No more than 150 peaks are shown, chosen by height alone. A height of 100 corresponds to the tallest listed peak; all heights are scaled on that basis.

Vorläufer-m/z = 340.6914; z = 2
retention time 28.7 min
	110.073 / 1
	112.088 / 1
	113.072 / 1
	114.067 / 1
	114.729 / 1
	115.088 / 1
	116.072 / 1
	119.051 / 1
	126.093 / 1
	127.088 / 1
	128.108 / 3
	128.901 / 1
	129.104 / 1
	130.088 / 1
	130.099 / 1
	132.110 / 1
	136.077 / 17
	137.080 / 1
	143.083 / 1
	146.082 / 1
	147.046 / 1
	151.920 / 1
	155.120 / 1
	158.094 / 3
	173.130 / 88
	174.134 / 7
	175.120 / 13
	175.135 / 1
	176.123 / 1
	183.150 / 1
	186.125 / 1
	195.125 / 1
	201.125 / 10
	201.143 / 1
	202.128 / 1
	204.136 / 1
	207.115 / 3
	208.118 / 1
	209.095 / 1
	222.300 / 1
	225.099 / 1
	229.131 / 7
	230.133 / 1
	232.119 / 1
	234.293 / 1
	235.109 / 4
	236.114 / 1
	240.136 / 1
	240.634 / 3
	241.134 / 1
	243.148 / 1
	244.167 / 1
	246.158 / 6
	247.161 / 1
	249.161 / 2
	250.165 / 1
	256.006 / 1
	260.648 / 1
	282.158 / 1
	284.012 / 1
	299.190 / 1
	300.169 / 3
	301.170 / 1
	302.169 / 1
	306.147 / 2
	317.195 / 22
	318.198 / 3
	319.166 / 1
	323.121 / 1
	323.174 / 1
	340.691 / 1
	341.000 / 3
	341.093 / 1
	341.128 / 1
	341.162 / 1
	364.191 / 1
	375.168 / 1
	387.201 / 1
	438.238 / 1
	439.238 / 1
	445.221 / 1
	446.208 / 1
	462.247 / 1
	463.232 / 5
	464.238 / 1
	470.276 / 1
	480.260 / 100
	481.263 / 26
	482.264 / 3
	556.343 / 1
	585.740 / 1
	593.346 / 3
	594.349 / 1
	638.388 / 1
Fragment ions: 480.260 y4, 173.130 a2, 481.263 y4 M+1, 317.195 y3, 136.077 imm. Y, 175.120 y1, 201.125 b2, 174.134 a2 M+1, 229.131 y2-NH3, 246.158 y2, 463.232 y4-NH3, 235.109 int YA, 207.115 int YA-CO, 158.094 y1-NH3, 240.634 y4^2, 318.198 y3 M+1, 482.264 y4 M+2, 300.169 y3-NH3, 593.346 y5, 306.147 int YAA, 137.080 imm. Y M+1, 464.238 y4-NH3 M+1, 202.128 b2 M+1, 594.349 y5 M+1, 115.088 int AA-CO, 176.123 y1 M+1, 175.135 a2 M+2, 112.088 imm. R-NH3, 143.083 int AA, 364.191 b3, 241.134 y4^2 M+1, 462.247 y4-H2O, 247.161 y2 M+1, 230.133 y2-NH3 M+1, 232.119 y4-NH3^2, 340.691 parent^2, 236.114 int YA M+1, 301.170 y3-NH3 M+1, 208.118 int YA-CO M+1
ID: SLYAAR (0.99)
Chemical formula: C30H49N9O9
Bonds covered: 5 of 5
Source protein: Deoxynucleoside triphosphate triphosphohydrolase SAMHD1 (SAMHD1, Q9Y3Z3)
Taxon: Homo sapiens

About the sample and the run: Species sampled: Homo sapiens. Proteolytic enzyme: trypsin. For these spectra the fragmentation method was HCD.